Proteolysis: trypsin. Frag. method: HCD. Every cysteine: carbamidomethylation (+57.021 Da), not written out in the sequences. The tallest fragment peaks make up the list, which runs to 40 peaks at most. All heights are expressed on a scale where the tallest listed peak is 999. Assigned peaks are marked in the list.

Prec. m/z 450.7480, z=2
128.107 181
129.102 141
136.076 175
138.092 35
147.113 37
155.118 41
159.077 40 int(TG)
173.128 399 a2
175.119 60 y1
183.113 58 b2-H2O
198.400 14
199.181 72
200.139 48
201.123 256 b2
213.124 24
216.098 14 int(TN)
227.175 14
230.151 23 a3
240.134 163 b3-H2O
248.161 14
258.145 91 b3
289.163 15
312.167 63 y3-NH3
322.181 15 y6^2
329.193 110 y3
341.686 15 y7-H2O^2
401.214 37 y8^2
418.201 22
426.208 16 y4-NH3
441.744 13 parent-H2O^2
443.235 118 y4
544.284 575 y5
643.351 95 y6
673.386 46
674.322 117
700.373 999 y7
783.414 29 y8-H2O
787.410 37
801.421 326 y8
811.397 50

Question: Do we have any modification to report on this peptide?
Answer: No modifications to list.

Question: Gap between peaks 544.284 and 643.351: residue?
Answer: That is a gap of 99.067, so it matches valine (V) (residue mass 99.068).

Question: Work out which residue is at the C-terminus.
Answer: Arginine (R)

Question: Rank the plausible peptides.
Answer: VTGVTNPGR - 0.99

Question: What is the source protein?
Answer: T-complex protein 1 subunit delta (cct4, A0A2B4SJY4), residues 370 to 378.

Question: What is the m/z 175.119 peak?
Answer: m/z: 175.119 | Ion: y1 | Description: the last residue (R), charge 1+